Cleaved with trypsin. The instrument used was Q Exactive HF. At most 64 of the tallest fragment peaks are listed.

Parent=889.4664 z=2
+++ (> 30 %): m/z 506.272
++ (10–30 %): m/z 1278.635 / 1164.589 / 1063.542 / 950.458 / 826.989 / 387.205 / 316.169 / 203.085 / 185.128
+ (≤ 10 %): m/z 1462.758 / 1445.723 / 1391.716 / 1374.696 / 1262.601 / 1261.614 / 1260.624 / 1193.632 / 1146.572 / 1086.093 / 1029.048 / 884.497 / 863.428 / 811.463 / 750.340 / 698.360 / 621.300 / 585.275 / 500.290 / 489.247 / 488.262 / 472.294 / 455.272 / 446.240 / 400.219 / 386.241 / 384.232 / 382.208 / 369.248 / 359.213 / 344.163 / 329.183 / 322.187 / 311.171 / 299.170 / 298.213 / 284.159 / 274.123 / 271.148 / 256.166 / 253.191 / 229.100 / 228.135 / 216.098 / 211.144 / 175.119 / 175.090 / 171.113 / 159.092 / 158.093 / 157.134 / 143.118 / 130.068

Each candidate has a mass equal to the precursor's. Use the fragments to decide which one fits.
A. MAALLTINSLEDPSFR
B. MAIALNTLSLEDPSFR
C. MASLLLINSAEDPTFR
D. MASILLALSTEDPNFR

It's B: MAIALNTLSLEDPSFR.

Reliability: strong, 90%
Assigned peaks:
157.13,internal-AI-CO
158.09,y1-NH3
175.09,a2
175.12,y1
185.13,internal-AI
203.09,b2
216.10,internal-NT
228.14,internal-LN
256.17,internal-AIA
298.21,internal-IAL
299.17,internal-ALN
311.17,internal-LNT-H2O
316.17,b3
322.19,y2
329.18,internal-LNT
359.21,a4
369.25,internal-AIAL
387.21,b4
400.22,internal-ALNT
472.29,a5
488.26,y4-H2O
489.25,y4-NH3
500.29,b5
506.27,y4
621.30,y5
698.36,b7-NH3
750.34,y6
863.43,y7
950.46,y8
1063.54,y9
1146.57,y10-H2O
1164.59,y10
1260.62,y11-H2O
1261.61,y11-NH3
1278.64,y11
1374.70,y12-NH3
1391.72,y12
1445.72,y13-NH3
1462.76,y13